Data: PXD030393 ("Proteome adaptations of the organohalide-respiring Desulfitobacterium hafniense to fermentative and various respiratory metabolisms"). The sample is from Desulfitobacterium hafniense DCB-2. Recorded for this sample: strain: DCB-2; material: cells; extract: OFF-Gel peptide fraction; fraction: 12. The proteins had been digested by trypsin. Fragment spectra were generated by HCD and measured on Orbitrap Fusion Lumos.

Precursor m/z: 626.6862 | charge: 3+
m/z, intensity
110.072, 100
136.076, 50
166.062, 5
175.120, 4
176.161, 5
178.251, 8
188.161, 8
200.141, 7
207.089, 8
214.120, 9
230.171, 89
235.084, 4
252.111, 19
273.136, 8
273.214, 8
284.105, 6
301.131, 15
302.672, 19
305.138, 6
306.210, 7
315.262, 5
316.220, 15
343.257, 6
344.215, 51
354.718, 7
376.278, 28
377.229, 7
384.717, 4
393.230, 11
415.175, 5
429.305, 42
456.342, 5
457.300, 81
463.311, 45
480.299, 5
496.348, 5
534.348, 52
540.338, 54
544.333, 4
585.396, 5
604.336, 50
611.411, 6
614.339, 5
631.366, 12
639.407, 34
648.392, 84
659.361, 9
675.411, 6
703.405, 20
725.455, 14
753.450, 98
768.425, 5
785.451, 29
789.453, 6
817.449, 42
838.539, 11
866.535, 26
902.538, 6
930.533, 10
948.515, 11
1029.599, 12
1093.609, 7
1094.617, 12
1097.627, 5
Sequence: (+229.16)-NIM(+15.99)VNIYHNASK(+229.16)
Confidence in the match: high
Modifications: a TMT 6/10/11-plex tag on the N-terminus, oxidation on M3 and a TMT 6/10/11-plex tag on K12 | Error: +7.1 ppm | Backbone bonds with an ion: 11 of 11 | Source protein: Glutamate dehydrogenase (Dhaf_4852, B8G0B1) | Protein positions: 400-411 | Protein's organism: Desulfitobacterium hafniense | Neutral mass: 1877.037 Da | Residues the ladder does not order: none
Assignments:
ion	m/z
y1	376.278
y2	463.311
y3	534.348
y4	648.392
y5	785.451
y5^2+	393.230
y6	948.515
b1	344.215
b2	457.300
b3	604.336
b4	703.405
b5	817.449
b6	930.533
y4-17	631.366
y5-17	768.425
y5-17^2+	384.717
b3-64	540.338
b4-64	639.407
b5-64	753.450
b6-64	866.535
b7-64	1029.599
a1	316.220
a2	429.305
a4	675.411
a5	789.453
a6	902.538
int. VN	214.120
int. HN	252.111
int. YH-28	273.136
int. YH	301.131
int. YHN	415.175
H immonium	110.072
Y immonium	136.076
tag ion	230.171